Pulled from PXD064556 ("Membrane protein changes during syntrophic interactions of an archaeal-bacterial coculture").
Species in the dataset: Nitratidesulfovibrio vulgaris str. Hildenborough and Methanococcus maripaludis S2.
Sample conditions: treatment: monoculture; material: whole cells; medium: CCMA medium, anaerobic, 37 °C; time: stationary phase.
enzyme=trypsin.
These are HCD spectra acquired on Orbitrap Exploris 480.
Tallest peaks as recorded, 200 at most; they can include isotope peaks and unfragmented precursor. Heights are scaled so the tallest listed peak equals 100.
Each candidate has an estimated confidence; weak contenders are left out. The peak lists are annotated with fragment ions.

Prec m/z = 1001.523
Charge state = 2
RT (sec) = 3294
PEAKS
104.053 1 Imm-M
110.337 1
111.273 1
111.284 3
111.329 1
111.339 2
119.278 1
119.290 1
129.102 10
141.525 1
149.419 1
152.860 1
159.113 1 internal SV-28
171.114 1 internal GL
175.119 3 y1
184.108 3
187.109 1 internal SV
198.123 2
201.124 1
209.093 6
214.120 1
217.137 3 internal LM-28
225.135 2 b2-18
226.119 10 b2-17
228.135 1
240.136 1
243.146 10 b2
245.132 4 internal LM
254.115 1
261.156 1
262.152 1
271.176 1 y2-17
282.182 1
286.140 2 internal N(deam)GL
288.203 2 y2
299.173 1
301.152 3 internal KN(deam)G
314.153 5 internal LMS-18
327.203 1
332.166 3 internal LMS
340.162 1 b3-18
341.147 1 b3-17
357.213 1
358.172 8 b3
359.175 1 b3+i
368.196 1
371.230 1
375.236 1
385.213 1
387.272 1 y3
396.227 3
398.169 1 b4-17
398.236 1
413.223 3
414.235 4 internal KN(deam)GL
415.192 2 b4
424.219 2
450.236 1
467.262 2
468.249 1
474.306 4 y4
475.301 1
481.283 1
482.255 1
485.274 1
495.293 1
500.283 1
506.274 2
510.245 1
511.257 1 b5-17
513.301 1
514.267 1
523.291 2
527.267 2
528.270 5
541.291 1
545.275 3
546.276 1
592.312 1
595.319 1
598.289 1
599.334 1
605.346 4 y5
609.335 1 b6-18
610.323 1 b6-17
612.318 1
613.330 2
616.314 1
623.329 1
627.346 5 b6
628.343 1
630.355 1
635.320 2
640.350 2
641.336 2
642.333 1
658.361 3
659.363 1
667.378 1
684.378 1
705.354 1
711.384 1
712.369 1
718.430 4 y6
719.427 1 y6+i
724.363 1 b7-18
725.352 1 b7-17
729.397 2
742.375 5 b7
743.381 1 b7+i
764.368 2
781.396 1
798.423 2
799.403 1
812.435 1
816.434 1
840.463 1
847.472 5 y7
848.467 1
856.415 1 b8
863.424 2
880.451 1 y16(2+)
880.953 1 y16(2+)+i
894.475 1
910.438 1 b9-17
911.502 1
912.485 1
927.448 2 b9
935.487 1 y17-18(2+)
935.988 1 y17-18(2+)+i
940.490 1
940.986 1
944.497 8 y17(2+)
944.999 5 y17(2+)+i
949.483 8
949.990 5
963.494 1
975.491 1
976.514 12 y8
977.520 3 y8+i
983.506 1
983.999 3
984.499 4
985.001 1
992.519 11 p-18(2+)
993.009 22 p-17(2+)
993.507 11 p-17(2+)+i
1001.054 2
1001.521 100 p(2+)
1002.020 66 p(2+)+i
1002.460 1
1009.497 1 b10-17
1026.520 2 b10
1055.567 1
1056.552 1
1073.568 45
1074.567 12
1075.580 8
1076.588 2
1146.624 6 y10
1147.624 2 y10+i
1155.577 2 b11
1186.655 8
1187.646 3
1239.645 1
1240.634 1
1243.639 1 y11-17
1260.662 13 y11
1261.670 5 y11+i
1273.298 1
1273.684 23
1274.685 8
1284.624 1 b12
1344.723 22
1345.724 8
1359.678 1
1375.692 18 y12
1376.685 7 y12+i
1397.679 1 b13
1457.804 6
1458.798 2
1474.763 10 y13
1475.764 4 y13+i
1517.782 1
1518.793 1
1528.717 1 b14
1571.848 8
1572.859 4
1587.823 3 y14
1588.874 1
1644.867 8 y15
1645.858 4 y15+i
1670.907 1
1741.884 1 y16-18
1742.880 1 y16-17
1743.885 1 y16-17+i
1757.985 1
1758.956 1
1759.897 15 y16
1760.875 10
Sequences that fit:
- NKN(deam)GLVDNAVEELMSVLR (confidence 0.99)
Modified residues: deamidation on N3 | Calculated mass: 2001.0201 Da | Bonds covered: 17 of 17 | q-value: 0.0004 | Stretches of unproven order: none